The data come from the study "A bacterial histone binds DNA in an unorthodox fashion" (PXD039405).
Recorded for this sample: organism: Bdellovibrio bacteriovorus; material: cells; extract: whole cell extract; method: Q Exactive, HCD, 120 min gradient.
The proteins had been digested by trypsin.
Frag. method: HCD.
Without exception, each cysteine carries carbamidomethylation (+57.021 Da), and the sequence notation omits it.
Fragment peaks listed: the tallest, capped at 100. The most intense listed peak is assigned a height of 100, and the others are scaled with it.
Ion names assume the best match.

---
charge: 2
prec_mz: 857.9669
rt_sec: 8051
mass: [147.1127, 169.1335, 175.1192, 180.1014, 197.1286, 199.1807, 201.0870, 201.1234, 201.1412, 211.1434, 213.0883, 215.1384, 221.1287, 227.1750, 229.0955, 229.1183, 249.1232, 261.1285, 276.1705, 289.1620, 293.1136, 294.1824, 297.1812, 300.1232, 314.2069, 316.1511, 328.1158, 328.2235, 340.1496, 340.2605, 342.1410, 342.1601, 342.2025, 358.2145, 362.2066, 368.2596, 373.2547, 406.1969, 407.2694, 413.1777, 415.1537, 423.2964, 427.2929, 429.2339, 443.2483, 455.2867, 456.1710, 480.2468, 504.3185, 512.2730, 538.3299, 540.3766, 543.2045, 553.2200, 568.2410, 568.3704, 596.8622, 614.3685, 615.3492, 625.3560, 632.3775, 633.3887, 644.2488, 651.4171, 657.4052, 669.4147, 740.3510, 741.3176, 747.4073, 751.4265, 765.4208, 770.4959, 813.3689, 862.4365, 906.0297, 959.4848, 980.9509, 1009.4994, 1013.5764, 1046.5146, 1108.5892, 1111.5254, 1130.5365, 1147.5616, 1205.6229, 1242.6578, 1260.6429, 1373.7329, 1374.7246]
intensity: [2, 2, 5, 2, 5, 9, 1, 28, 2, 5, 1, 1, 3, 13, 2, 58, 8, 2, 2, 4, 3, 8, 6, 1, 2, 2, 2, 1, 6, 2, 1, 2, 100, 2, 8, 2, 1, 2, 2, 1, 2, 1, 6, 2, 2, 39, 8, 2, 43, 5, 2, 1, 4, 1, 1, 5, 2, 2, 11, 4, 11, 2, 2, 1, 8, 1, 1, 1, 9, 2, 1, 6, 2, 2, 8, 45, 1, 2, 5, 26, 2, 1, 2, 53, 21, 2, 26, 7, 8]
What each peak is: y1 +K 147.1127, y2 +F 294.1824, y3 +L 407.2694, y4 +P 504.3185, y5 +Q 632.3775, y6 +D 747.4073, y7 +D 862.4365, y8 +P 959.4848, y8²⁺ 480.2468, y9 +S 1046.5146, y10 +T 1147.5616, y11 +I 1260.6429, y12 +I 1373.7329, b2 +DI 229.1183, b3 +L 342.2025, b4 +I 455.2867, b5 +I 568.3704, b6 +T 669.4147, y2-H2O 276.1705, y5-NH3 615.3492, y10-NH3 1130.5365, a2 201.1234, a3 314.2069, a4 427.2929, a5 540.3766, internal IT-H2O 197.1286, internal IL-CO 199.1807, internal PL 211.1434, internal PD 213.0883, internal IT 215.1384, internal IL 227.1750, internal PDD 328.1158, internal IIT 328.2235, internal ILI 340.2605, internal PLF 358.2145, internal PDDQ 456.1710, y12 M+1 1374.7246
Best candidate: DILIITSPDDQPLFK (confidence 50%) / DILLITSPDDQPLFK (confidence 50%)
Precursor neutral mass: 1713.919 Da